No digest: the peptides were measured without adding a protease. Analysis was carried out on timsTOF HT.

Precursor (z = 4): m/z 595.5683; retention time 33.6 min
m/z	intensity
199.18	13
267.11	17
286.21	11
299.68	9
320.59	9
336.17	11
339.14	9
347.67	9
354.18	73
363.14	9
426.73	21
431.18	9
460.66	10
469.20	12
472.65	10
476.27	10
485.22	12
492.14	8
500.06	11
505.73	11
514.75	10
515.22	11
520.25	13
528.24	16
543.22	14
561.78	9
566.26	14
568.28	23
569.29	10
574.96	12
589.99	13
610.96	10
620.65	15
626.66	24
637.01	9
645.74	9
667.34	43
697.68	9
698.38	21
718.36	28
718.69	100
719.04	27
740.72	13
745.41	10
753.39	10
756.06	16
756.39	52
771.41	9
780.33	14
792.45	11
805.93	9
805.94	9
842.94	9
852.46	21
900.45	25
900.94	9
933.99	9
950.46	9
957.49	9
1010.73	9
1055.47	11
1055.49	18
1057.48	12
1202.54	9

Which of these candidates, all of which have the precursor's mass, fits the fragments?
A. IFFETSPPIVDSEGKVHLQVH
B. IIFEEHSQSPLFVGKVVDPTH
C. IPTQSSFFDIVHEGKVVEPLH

(B)
Matching b and y ions: 1 for A, 11 for B and 1 for C.

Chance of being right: 0.99
Interpreted peaks: 199.18 is a2; 336.17 is y3-H2O; 354.18 is y3; 426.73 is y8++; 469.20 is y4; 476.27 is y9++; 543.22 is int FEEH; 568.28 is y5; 667.34 is y6; 698.38 is y13++; 718.36 is y19+++; 756.06 is y20+++; 805.93 is y15++; 852.46 is y8